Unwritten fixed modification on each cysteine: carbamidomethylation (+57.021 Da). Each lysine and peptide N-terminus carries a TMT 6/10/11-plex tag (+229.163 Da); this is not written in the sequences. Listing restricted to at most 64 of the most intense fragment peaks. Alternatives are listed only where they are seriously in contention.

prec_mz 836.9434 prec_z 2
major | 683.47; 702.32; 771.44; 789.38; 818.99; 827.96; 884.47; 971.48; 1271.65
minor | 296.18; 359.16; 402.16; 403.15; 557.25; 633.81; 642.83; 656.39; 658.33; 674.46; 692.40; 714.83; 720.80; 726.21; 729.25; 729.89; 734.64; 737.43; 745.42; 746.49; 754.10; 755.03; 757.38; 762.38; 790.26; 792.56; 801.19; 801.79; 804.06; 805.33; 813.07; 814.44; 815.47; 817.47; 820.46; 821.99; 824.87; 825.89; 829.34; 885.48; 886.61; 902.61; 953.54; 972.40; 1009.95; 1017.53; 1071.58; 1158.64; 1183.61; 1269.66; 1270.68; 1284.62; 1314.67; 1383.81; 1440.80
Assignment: EPTVDISPDTVGTL - almost certain
Modified residues: only the fixed ones
Theoretical neutral mass: 1671.8770 Da
Mass error: -2.8 ppm
Explained intensity: 51%
Bond coverage: 10 of 13
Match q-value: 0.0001
Source protein: Programmed cell death 6-interacting protein (Pdcd6ip, Q9QZA2)
Residues: 174-187
Protein's organism: Rattus norvegicus
Termini: one end was not made by the enzyme
Order not fixed by the main ion series: P2-T3, P8-D9, T13-L14
Peaks accounted for:
mz,ion
359.16,b1
557.25,b3
656.39,b4
702.32,y7
771.44,b5
789.38,y8
790.26,y8 isotope
827.96,parent-H2O 2+
884.47,b6
885.48,b6 isotope
902.61,y9
953.54,b7-H2O
971.48,b7
972.40,b7 isotope
1017.53,y10
1183.61,b9
1284.62,b10
1314.67,y13
1383.81,b11
1440.80,b12

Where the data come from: The sample derives from Rattus norvegicus. Sample details: strain: Han Wistar (RjHan:WI); time: 12 weeks on diet; diet: CDAA and CSAA animals mixed in one TMT plex. Proteolytic enzyme: trypsin. Fragmentation by CID; spectra measured on Orbitrap Fusion Lumos. MS2 resolution: low (0.5 m/z tolerance).